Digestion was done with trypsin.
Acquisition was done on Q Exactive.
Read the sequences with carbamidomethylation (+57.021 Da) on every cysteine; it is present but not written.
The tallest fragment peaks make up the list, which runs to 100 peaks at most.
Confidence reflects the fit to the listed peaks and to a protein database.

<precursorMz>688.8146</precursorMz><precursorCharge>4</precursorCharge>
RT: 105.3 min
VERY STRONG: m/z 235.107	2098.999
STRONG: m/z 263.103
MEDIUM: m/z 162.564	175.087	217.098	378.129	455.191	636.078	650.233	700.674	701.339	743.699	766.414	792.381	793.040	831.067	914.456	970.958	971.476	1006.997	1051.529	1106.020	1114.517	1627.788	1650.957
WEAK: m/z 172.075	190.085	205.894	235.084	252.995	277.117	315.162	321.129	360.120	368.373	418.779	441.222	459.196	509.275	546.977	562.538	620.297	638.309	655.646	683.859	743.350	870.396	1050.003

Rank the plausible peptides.
DFDFESANAQFNKDEIDKEFQSK - 0.99

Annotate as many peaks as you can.
235.107 [a2] | 263.103 [b2] | 277.117 [int(FE)] | 360.120 [b3-18] | 378.129 [b3] | 441.222 [y7^2] | 509.275 [y4] | 620.297 [y5-18] | 638.309 [y5] | 683.859 [y11^2] | 743.350 [y19^3] | 766.414 [y6] | 792.381 [y20^3] | 970.958 [y16^2] | 1050.003 [y18^2] | 1106.020 [y19-17^2] | 1114.517 [y19^2] | 1627.788 [y13] | 2098.999 [y18]

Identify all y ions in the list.
y4, y5, y6, y7, y11, y13, y16, y18, y19 and y20.

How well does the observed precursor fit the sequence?
The calculated m/z equals 688.8148; accordingly, the error equals -0.3 ppm.

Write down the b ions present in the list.
b2 and b3.